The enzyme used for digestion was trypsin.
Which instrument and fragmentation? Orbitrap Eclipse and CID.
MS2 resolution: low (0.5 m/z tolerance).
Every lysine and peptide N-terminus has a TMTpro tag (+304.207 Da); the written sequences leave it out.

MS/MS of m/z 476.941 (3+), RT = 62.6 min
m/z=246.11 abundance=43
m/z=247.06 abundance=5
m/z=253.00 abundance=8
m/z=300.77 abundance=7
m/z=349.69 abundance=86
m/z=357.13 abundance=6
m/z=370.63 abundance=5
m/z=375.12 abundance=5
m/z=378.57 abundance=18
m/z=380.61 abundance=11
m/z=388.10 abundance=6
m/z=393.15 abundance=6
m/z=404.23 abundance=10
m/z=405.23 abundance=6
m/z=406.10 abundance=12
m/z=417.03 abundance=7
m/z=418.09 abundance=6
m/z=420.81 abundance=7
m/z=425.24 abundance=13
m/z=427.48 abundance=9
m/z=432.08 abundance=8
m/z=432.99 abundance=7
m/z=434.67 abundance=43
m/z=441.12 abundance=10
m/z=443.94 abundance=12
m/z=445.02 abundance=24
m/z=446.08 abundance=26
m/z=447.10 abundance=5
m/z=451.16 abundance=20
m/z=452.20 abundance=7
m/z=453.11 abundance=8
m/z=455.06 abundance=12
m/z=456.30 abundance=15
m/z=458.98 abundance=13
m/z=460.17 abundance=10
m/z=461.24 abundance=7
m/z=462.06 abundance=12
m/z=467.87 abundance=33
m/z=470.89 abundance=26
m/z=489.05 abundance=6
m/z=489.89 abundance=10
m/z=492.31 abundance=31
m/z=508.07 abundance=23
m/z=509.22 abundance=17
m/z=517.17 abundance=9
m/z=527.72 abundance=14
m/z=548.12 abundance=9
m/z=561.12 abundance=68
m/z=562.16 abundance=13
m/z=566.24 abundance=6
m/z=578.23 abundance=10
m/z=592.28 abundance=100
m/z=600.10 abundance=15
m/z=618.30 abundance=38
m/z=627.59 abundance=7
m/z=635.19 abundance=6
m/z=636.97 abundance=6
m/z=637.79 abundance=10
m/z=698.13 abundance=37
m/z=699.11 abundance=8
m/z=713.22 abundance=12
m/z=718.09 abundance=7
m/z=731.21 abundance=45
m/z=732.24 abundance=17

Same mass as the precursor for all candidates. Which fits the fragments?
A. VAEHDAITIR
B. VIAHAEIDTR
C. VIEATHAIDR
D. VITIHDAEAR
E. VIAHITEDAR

Answer: D (VITIHDAEAR).

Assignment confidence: 99%
Identified fragments: 246.11 (y2+), 349.69 (y6++), 375.12 (y3+), 404.23 (b1+), 406.10 (y7++), 434.67 (b5++), 446.08 (y4+), 447.10 (y4+ 13C), 470.89 (parent-H2O+++), 492.31 (b6++), 517.17 (b2+), 527.72 (b7++), 561.12 (y5+), 562.16 (y5+ 13C), 592.28 (b8++), 618.30 (b3+), 698.13 (y6+), 699.11 (y6+ 13C)